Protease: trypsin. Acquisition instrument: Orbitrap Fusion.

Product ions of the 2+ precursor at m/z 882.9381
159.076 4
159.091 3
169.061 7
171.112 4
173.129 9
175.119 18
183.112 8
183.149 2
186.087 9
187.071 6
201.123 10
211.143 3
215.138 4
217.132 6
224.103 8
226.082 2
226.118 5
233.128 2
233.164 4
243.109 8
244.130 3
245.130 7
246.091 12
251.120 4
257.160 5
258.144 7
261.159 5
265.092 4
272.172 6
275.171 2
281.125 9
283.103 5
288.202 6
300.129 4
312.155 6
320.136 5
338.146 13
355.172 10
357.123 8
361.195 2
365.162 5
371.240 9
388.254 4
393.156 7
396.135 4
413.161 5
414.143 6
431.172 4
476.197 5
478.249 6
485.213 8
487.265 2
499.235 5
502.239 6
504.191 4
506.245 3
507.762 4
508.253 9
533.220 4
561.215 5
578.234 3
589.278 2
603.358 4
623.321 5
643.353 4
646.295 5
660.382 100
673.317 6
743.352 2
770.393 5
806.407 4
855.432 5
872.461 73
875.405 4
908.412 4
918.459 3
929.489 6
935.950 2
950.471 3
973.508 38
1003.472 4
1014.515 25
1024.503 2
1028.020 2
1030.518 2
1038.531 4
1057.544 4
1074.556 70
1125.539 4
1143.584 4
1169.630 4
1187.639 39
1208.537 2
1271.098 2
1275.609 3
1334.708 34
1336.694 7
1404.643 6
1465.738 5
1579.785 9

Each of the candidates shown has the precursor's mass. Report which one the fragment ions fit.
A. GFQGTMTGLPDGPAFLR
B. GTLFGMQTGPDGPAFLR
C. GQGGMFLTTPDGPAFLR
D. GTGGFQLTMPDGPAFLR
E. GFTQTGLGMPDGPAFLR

C, which is GQGGMFLTTPDGPAFLR.

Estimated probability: 0.99
Ion assignments:
m/z 169.06: b2-NH3
m/z 175.12: y1
m/z 186.09: b2
m/z 215.14: internal LT
m/z 226.08: b3-NH3
m/z 226.12: internal GPA
m/z 233.16: internal FL-CO
m/z 243.11: b3
m/z 246.09: internal GGM
m/z 261.16: internal FL
m/z 283.10: b4-NH3
m/z 288.20: y2
m/z 300.13: b4
m/z 393.16: internal GGMF
m/z 413.16: b5-H2O
m/z 414.14: b5-NH3
m/z 431.17: b5
m/z 478.25: y9-H2O(2+)
m/z 561.22: b6-NH3
m/z 578.23: b6
m/z 603.36: y5
m/z 643.35: y6-NH3
m/z 660.38: y6
m/z 673.32: b7-H2O
m/z 855.43: y8-NH3
m/z 872.46: y8
m/z 875.41: b9-H2O
m/z 973.51: y9
m/z 1074.56: y10
m/z 1169.63: y11-H2O
m/z 1187.64: y11
m/z 1334.71: y12
m/z 1465.74: y13
m/z 1579.79: y15
Further peaks fit a co-eluting peptide: VTEFYAAHGIDAEVQPFFHDVPR [z=3] - b2 201.12, y2 272.17, y3 371.24, y5 623.32, y6 770.39, y8 1014.52, b13 1404.64